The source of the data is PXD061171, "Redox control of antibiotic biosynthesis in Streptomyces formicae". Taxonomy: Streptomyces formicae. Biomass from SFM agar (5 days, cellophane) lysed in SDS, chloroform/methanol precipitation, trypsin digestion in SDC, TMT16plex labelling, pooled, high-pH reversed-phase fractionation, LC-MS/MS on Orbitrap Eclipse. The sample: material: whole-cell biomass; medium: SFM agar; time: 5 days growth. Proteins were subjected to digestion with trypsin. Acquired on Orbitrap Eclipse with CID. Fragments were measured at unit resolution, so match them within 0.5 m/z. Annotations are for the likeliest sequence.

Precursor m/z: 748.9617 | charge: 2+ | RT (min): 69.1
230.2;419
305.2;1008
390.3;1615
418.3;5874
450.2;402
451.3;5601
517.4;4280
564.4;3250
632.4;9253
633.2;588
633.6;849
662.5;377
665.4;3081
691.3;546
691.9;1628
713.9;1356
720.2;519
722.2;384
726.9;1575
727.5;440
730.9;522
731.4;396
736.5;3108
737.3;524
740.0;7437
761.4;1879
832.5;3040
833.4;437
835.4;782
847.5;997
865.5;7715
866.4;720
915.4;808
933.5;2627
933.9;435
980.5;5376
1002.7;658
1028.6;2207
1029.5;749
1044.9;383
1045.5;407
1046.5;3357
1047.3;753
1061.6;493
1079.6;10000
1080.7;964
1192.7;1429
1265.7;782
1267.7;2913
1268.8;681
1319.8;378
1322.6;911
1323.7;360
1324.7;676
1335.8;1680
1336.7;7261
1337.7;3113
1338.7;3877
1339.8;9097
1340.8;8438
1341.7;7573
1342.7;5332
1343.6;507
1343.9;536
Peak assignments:
  451.3 y1
  564.4 y2
  665.4 y3
  736.5 y4
  865.5 y5
  980.5 y6
  1079.6 y7
  418.3 b1
  517.4 b2
  632.4 b3
  761.4 b4
  832.5 b5
  933.5 b6
  1046.5 b7
  847.5 y5-H2O
  1061.6 y7-H2O
  915.4 b6-H2O
  1028.6 b7-H2O
  390.3 a1
  740.0 parent-H2O(2+)
  633.2 b3 13C
  737.3 y4 13C
  833.4 b5 13C
  866.4 y5 13C
  1029.5 b7-H2O 13C
  1080.7 y7 13C
Leading candidate: (tmtpro)-IVDEATLK(tmtpro)
How sure: 99%
Elemental formula: C55[13C]14H119N11[15N]4O20 | Calculated monoisotopic mass: 1495.9107 Da | Mass error: -1.2 ppm | Backbone bonds with an ion: 7 of 7 | Neutral mass: 1495.909 Da